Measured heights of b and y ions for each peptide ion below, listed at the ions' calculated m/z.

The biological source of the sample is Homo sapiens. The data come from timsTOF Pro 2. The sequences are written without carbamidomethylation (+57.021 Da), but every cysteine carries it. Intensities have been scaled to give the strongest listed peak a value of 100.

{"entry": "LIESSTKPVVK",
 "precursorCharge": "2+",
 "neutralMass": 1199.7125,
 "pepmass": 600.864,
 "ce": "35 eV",
 "mz_values": [671.445, 442.302, 974.552, 570.397, 845.509],
 "intensity_values": [100, 84, 74, 60, 58],
 "assignment": ["y6", "y4", "y9", "y5", "y8"]}

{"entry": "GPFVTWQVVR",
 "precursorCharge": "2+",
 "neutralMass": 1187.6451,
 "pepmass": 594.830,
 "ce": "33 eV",
 "mz_values": [788.441, 401.218, 501.314, 687.394, 302.150, 502.266, 373.256, 1034.578, 887.510],
 "intensity_values": [100, 49, 40, 38, 31, 31, 29, 27, 24],
 "assignment": ["y6", "b4", "y4", "y5", "b3", "b5", "y3", "y8", "y7"]}

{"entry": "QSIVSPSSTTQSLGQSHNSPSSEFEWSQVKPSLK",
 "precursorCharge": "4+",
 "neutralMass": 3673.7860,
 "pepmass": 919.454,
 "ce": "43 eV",
 "mz_values": [444.282, 1280.127, 572.377, 329.182, 1302.096, 671.445, 1072.615, 874.946],
 "intensity_values": [100, 100, 85, 75, 68, 57, 51, 28],
 "assignment": ["y4", "y23^2+", "y5", "b3", "b25^2+", "y6", "y9", "y15^2+"]}

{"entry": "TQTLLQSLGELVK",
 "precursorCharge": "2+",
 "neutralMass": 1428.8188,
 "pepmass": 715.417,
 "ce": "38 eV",
 "mz_values": [745.445, 873.504, 359.265, 685.388, 658.413, 230.114, 488.308, 331.161, 557.329, 545.329, 444.245, 1200.720, 986.588, 1071.568],
 "intensity_values": [100, 91, 82, 78, 77, 75, 74, 72, 64, 57, 49, 37, 30, 17],
 "assignment": ["y7", "y8", "y3", "b6", "y6", "b2", "y4", "b3", "b5", "y5", "b4", "y11", "y9", "b10"]}

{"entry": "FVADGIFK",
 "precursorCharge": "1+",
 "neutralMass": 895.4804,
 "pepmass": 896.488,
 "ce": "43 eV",
 "mz_values": [490.230, 603.314, 247.144, 294.181, 433.208, 464.287, 650.351, 407.265, 579.314, 750.382],
 "intensity_values": [100, 77, 72, 67, 66, 66, 56, 52, 44, 28],
 "assignment": ["b5", "b6", "b2", "y2", "b4", "y4", "y6", "y3", "y5", "b7"]}

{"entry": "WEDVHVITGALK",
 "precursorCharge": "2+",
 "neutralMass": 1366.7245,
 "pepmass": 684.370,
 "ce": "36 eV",
 "mz_values": [530.225, 431.156, 1037.505, 766.352, 1181.652, 1052.610, 602.387, 701.456, 667.283, 879.436, 489.303, 838.515, 388.255],
 "intensity_values": [100, 61, 38, 36, 35, 35, 32, 32, 25, 25, 24, 24, 23],
 "assignment": ["b4", "b3", "b9", "b6", "y11", "y10", "y6", "y7", "b5", "b7", "y5", "y8", "y4"]}

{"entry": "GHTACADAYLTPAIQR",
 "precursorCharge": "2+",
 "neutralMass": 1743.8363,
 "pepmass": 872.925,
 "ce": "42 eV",
 "mz_values": [598.240, 195.088, 947.368, 296.135, 1218.648, 685.399, 584.352, 527.203, 713.267, 798.483, 961.547, 784.304, 1060.452],
 "intensity_values": [100, 96, 63, 46, 44, 42, 40, 35, 34, 34, 31, 27, 14],
 "assignment": ["b6", "b2", "b9", "b3", "y11", "y6", "y5", "b5", "b7", "y7", "y8", "b8", "b10"]}

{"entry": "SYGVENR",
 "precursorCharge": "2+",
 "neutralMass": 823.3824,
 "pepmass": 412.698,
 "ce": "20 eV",
 "mz_values": [574.294, 289.162, 251.103, 308.124, 418.204, 737.358, 517.273, 407.193],
 "intensity_values": [100, 13, 13, 12, 11, 9, 9, 9],
 "assignment": ["y5", "y2", "b2", "b3", "y3", "y6", "y4", "b4"]}

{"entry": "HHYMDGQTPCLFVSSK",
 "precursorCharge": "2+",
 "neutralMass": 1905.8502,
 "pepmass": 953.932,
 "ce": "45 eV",
 "mz_values": [567.314, 275.125, 1038.529, 569.229, 1632.740, 438.188, 869.336, 684.256, 420.245, 937.481, 970.384, 1338.636, 1673.720, 321.177, 1227.467, 1223.609],
 "intensity_values": [100, 72, 67, 63, 45, 43, 43, 42, 37, 37, 34, 34, 34, 33, 32, 25],
 "assignment": ["y5", "b2", "y9", "b4", "y14", "b3", "b7", "b5", "y4", "y8", "b8", "y12", "b14", "y3", "b10", "y11"]}

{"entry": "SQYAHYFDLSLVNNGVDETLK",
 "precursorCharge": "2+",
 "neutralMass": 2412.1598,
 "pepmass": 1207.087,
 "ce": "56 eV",
 "mz_values": [490.287, 605.314, 379.161, 761.404, 875.447, 1288.674, 587.257, 989.490],
 "intensity_values": [100, 60, 57, 54, 49, 43, 20, 12],
 "assignment": ["y4", "y5", "b3", "y7", "y8", "y12", "b5", "y9"]}

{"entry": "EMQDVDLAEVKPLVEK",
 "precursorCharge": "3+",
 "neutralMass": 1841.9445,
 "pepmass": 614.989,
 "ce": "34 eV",
 "mz_values": [506.806, 276.155, 713.456, 261.090, 791.938, 563.348, 620.861, 812.524, 718.271, 1012.604, 941.567, 670.395, 375.224, 1031.435, 727.909, 902.392, 1125.688, 488.308, 1240.715, 585.361],
 "intensity_values": [100, 84, 82, 67, 61, 57, 56, 52, 51, 50, 48, 45, 44, 42, 41, 23, 23, 21, 21, 9],
 "assignment": ["y9^2+", "y2", "y6", "b2", "y14^2+", "y10^2+", "y11^2+", "y7", "b6", "y9", "y8", "y12^2+", "y3", "b9", "y13^2+", "b8", "y10", "y4", "y11", "y5"]}

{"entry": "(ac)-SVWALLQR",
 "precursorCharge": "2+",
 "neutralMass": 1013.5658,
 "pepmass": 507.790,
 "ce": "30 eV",
 "mz_values": [529.346, 786.462, 600.383, 416.262, 486.235, 415.198],
 "intensity_values": [100, 71, 47, 46, 39, 26],
 "assignment": ["y4", "y6", "y5", "y3", "b4", "b3"]}

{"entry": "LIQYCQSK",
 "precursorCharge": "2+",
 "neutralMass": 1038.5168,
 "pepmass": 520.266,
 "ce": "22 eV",
 "mz_values": [813.356, 685.297, 522.234, 355.234, 227.175, 518.297, 678.328, 234.145, 926.440, 362.203, 806.387, 893.419],
 "intensity_values": [100, 70, 26, 23, 21, 17, 13, 13, 11, 11, 10, 8],
 "assignment": ["y6", "y5", "y4", "b3", "b2", "b4", "b5", "y2", "y7", "y3", "b6", "b7"]}

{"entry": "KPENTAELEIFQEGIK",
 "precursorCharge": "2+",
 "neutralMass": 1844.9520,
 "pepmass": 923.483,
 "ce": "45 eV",
 "mz_values": [469.241, 1276.678, 446.261, 1125.579, 770.368, 1377.726, 641.325, 721.388, 963.515],
 "intensity_values": [100, 95, 93, 82, 71, 55, 51, 50, 16],
 "assignment": ["b4", "y11", "y4", "b10", "b7", "y12", "b6", "y6", "y8"]}